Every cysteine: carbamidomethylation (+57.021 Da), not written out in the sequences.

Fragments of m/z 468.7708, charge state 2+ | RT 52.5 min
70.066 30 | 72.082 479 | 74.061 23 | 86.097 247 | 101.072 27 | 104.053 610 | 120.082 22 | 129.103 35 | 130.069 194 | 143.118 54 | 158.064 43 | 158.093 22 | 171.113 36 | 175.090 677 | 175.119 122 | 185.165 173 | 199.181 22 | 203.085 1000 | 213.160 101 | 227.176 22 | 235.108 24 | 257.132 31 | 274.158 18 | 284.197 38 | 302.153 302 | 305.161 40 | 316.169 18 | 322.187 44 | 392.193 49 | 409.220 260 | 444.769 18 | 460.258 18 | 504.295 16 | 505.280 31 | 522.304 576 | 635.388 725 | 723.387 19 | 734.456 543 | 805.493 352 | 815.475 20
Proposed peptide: MAVLLSFR
Match confidence: 99%
Other contenders: -
Chemical formula: C43H73N11O10S; Precursor error: +0.8 ppm; Matched intensity: 94%; Backbone bonds with an ion: 7 of 7; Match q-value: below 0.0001; Species: Photorhabdus laumondii; Stretches of unproven order: none
Fragment matches: imm V 72.08 | imm L/I 86.10 | imm M 104.05 | imm F 120.08 | internal AV-CO 143.12 | y1-NH3 158.09 | internal AV 171.11 | a2 175.09 | y1 175.12 | internal VL-CO 185.17 | internal LL-CO 199.18 | b2 203.09 | internal VL 213.16 | internal LL 227.18 | internal SF 235.11 | a3 274.16 | internal AVL 284.20 | b3 302.15 | y2-NH3 305.16 | y2 322.19 | y3-NH3 392.19 | y3 409.22 | precursor-NH3^2+ 460.26 | y4-H2O 504.30 | y4-NH3 505.28 | y4 522.30 | y5 635.39 | y6 734.46 | y7 805.49

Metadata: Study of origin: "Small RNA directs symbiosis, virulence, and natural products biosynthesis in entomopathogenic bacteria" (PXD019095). Species of origin: Photorhabdus laumondii. Enzyme: trypsin. Recorded on Q Exactive.